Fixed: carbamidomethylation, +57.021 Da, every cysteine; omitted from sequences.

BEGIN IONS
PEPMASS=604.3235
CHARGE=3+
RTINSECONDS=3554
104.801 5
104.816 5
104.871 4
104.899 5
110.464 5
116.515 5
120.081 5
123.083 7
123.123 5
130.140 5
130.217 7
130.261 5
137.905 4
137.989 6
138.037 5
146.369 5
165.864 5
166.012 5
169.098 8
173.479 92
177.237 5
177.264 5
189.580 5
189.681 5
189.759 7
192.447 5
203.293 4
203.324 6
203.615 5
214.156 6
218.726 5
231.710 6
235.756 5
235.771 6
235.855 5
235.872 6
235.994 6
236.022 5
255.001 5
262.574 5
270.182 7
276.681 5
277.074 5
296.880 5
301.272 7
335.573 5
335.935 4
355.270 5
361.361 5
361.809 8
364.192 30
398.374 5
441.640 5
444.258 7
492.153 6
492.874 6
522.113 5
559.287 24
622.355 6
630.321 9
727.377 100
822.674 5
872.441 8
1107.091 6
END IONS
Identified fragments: 444.258 [y4+] | 559.287 [y5+ +D] | 630.321 [y6+ +A] | 727.377 [y7+ +P] | 364.192 [y7++] | 270.182 [b3+ +VAV] | 872.441 [b9+]
Putative IDs:
#1 VAVISTGDELVPADATPR [0.90]
Modified residues: none
Monoisotopic mass: 1809.9472 Da
Bond coverage: 6 of 17
Protein match: Molybdopterin molybdenumtransferase (DVU_0951, Q72DH8)
Residues: 214-231
Protein's organism: Nitratidesulfovibrio vulgaris
Order not fixed by the main ion series: V1-V3, I4-E9, L10-V11, A15-R18

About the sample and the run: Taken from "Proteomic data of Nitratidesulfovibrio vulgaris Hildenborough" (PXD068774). The sample was obtained from Nitratidesulfovibrio vulgaris str. Hildenborough. The protease used was trypsin. Instrument: Orbitrap Fusion; fragmentation: HCD.